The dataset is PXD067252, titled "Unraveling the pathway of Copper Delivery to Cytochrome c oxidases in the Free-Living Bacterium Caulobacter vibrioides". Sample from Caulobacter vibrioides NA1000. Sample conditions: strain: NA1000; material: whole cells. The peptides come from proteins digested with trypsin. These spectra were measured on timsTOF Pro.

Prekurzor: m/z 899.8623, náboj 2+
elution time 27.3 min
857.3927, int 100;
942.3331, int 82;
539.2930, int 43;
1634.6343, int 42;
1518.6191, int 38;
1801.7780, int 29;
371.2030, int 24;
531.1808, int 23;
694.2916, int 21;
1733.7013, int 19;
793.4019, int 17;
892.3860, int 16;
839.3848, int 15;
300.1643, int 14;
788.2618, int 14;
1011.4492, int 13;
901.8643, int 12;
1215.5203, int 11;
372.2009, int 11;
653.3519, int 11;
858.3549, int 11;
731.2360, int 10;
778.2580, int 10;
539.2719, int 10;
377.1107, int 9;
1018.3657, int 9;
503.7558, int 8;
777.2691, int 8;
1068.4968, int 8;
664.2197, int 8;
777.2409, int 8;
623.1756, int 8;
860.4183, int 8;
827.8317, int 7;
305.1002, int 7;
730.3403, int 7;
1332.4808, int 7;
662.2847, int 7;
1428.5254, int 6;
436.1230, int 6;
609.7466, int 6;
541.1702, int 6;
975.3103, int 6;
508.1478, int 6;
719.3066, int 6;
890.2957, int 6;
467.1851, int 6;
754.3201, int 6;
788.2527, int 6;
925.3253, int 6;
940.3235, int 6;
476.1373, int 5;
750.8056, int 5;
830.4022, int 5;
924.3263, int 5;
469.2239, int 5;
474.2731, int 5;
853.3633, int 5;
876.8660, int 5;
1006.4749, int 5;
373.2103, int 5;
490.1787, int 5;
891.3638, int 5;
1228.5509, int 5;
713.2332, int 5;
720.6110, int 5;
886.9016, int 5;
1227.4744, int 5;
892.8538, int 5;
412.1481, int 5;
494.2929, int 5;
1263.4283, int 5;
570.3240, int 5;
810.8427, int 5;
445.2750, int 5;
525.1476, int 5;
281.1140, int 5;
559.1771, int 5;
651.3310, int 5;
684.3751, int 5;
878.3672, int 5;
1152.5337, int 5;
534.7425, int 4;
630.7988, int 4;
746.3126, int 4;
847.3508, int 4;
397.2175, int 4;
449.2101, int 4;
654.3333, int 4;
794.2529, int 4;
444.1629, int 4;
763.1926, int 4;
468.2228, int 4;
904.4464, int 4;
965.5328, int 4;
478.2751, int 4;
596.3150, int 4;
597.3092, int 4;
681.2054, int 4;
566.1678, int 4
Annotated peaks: 281.11: y2, 300.16: b4, 371.20: b5, 377.11: int(GM[+15.9949]GD), 412.15: y3, 534.74: b14^2, 539.29: b7, 596.32: b8, 694.29: b17^2, 713.23: y6-18, 731.24: y6, 750.81: b18-18^2, 788.26: y7, 839.38: b11-18, 857.39: b11, 891.36: prec-17^2, 924.33: y9-18, 925.33: y9-18 M+1, 942.33: y9, 1011.45: b13, 1068.50: b14, 1215.52: b15, 1428.53: y15, 1518.62: b18
Peptide candidates:
#1 KGGGAPAGGGM[+15.9949]PGGM[+15.9949]GDMDF, very high, 99%
Calculated mass: 1797.7120 Da
Cleavages seen: 10 of 19
From protein: Chaperonin GroEL (groEL, B8H163)
Position in protein: 528-547
Taxon: Caulobacter vibrioides
Observed mass: 1797.710 Da